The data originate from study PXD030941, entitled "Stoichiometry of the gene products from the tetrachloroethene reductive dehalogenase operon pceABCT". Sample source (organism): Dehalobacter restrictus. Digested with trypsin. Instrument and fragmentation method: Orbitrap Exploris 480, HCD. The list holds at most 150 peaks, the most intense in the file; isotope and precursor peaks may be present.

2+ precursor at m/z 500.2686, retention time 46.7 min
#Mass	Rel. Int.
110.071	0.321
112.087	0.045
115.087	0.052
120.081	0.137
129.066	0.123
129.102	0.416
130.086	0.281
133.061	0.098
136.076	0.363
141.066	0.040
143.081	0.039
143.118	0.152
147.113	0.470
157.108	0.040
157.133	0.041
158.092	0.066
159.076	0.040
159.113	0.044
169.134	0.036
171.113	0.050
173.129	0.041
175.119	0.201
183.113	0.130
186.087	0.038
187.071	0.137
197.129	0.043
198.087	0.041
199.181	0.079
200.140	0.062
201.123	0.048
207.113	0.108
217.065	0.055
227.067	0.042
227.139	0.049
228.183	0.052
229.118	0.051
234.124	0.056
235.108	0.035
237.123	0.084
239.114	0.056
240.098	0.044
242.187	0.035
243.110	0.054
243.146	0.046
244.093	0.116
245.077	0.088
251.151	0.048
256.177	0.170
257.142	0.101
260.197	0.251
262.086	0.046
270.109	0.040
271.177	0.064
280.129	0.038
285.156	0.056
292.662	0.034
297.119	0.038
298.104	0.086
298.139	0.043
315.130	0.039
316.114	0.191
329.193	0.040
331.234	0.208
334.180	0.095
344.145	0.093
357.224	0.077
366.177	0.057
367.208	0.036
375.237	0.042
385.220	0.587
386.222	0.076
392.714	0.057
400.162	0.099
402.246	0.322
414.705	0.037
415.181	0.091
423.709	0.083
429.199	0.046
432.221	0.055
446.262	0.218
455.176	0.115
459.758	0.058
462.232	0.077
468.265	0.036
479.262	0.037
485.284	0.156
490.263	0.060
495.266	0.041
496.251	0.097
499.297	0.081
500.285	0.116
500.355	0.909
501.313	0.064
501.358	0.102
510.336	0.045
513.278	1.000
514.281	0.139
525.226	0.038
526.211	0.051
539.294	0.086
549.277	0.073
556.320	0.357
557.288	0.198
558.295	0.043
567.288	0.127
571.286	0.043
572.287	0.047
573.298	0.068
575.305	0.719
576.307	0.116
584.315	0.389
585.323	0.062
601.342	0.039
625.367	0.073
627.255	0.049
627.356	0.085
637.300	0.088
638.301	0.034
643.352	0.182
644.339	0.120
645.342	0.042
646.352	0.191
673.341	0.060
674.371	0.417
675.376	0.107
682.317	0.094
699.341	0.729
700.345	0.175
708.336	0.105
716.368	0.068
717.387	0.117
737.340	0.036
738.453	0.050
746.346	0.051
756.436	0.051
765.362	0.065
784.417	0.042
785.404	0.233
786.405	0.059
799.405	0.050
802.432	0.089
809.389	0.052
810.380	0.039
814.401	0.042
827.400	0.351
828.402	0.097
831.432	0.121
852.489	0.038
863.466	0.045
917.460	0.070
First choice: M[Oxidation]NLDHILK
Estimated confidence: probable
Other candidates: none
Modifications: oxidation on M1 | Formula: C43H74N12O13S | Mass error: +0.7 ppm | Matched intensity: 12% | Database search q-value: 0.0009 | Protein's organism: Dehalobacter restrictus | Stretches of unproven order: none
Peak labels:
mz,ion
147.11,y1+ +K
260.20,y2+ +L
510.34,y4+ +HI
625.37,y5+ +D
738.45,y6+ +L
852.49,y7+ +N
262.09,b2+ +M[Oxidation]N
627.26,b5+ +LDH
129.10,y1-H2O+
130.09,y1-NH3+
242.19,y2-H2O+
198.09,b2-CH4SO+
110.07,Imm-H
Probably co-isolated: RVEQADQVEDALK, charge 3, m/z 500.93; its peaks: b2+ 256.18, y3+ 331.23, b3+ 385.22, y4+ 446.26, b4+ 513.28, y5+ 575.31, b5+ 584.32, y6+ 674.37, b6+ 699.34, y7+ 802.43, b7+ 827.40, y8+ 917.46